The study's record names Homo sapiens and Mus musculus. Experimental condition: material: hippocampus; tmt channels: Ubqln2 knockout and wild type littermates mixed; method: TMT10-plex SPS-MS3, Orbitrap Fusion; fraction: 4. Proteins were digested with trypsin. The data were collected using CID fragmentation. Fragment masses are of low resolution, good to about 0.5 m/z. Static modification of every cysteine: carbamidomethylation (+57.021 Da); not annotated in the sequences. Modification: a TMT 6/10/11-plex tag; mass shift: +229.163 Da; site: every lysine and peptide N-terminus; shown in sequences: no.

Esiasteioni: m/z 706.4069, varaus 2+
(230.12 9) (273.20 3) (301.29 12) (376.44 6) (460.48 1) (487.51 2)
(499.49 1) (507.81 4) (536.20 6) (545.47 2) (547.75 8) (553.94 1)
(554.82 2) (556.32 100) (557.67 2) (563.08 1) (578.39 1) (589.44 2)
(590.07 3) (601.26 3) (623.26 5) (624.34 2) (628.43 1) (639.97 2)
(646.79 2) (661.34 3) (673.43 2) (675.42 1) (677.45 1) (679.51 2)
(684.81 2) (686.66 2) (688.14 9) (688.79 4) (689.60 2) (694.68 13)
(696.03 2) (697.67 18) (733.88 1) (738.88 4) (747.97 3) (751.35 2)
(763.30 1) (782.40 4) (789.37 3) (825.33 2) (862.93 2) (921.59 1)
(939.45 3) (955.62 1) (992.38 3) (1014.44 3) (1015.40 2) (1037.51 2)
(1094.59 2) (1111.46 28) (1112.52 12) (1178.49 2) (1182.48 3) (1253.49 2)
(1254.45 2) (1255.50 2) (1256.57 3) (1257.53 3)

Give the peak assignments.
* 661.34 = y4
* 789.37 = y5
* 1014.44 = y7
* 507.81 = y7++
* 1111.46 = y8
* 556.32 = y8++
* 301.29 = b1
* 623.26 = b4
* 1094.59 = y8-NH3
* 273.20 = a1
* 697.67 = prec-H2O++
* 624.34 = b4 isotope
* 1015.40 = y7 isotope
* 1112.52 = y8 isotope

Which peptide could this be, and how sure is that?
APPQQNGNK - 0.98

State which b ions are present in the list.
b1 and b4.